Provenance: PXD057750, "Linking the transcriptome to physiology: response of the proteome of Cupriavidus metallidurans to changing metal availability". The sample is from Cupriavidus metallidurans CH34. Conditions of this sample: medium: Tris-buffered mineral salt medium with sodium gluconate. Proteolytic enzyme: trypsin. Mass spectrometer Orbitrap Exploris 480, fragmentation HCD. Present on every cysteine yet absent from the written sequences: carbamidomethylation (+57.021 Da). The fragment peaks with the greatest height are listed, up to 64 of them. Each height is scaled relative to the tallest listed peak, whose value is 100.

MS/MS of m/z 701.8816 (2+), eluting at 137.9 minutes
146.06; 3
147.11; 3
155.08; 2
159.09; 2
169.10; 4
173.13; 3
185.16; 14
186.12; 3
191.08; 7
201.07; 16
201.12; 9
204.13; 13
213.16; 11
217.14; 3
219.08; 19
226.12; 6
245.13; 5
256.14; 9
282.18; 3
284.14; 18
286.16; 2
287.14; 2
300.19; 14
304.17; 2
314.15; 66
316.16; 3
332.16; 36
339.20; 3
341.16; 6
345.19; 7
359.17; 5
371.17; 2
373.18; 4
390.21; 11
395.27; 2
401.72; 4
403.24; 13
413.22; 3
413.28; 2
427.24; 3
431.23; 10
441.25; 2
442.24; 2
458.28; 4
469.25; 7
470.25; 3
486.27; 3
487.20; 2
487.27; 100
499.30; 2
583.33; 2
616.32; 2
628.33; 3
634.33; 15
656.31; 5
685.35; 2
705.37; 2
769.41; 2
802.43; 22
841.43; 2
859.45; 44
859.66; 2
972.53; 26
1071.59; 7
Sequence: MSLVLGPAFPWGK [very high, 99%]
Modifications: none
Error: +0.5 ppm
Cleavages seen: 11 of 12
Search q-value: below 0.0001
Taxon: Cupriavidus metallidurans
Measured neutral mass: 1401.749 Da
Fragment assignments: [(147.11, "y1"), (155.08, "internal GP"), (159.09, "Imm-W"), (169.10, "internal PA"), (173.13, "internal SL-CO"), (185.16, "internal LV-CO"), (186.12, "y2-H2O"), (191.08, "a2"), (201.07, "b2-H2O"), (201.12, "internal SL"), (204.13, "y2"), (213.16, "internal LV"), (217.14, "internal FP-CO"), (219.08, "b2"), (226.12, "internal GPA"), (245.13, "internal FP"), (256.14, "internal PW-CO"), (282.18, "internal SLV-H2O"), (284.14, "internal PW"), (300.19, "internal SLV"), (304.17, "a3"), (314.15, "b3-H2O"), (316.16, "internal PAF"), (332.16, "b3"), (339.20, "internal LGPA"), (341.16, "internal PWG"), (373.18, "y3-NH3"), (390.21, "y3"), (401.72, "y7++"), (403.24, "a4"), (413.22, "b4-H2O"), (431.23, "b4"), (469.25, "y4-H2O"), (487.27, "y4"), (583.33, "b6-H2O"), (634.33, "y5"), (656.31, "internal PAFPWG"), (705.37, "y6"), (802.43, "y7"), (859.45, "y8"), (972.53, "y9"), (1071.59, "y10")]